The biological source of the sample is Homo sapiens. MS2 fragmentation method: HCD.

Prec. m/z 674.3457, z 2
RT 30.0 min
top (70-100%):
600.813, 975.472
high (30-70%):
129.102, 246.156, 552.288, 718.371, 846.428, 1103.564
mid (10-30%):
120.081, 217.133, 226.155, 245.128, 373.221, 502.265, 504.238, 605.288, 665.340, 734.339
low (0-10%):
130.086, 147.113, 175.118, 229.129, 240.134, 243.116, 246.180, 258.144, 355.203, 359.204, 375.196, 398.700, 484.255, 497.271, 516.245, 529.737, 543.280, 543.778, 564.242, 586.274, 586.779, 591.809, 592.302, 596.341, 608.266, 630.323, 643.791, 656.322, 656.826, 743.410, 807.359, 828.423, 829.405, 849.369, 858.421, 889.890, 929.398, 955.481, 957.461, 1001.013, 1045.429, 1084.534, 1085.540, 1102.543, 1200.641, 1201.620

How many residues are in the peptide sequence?
The peptide is 11 residues long.

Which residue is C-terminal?
Residue: arginine (R).

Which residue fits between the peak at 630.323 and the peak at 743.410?
The two peaks differ by 113.087; this matches leucine or isoleucine (L/I), residue mass 113.084.

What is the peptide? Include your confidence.
FPKEQLTEEAR (prob. 0.99)

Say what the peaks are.
175.118	y1
246.156	y2
375.196	y3
504.238	y4
605.288	y5
718.371	y6
846.428	y7
975.472	y8
1103.564	y9
552.288	y9(2+)
600.813	y10(2+)
245.128	b2
373.221	b3
502.265	b4
630.323	b5
743.410	b6
1102.543	b9
229.129	y2-17
828.423	y7-18
829.405	y7-17
957.461	y8-18
543.280	y9-18(2+)
543.778	y9-17(2+)
591.809	y10-18(2+)
592.302	y10-17(2+)
484.255	b4-18
955.481	b8-18
1084.534	b9-18
217.133	a2
665.340	p-18(2+)
226.155	int PK
240.134	int KE-18
258.144	int KE
596.341	int PKEQL
120.081	Imm-F
1085.540	b9-18 M+1

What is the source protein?
DnaJ homolog subfamily B member 11 (DNAJB11, Q9UBS4), residues 326 to 336.

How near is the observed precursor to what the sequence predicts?
Calculated m/z: 674.3488; error: -4.6 ppm.

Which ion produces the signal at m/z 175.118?
The ion at m/z 175.118 is y1, corresponding to the last residue (R), charge 1+.

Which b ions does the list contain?
b2, b3, b4, b5, b6 and b9.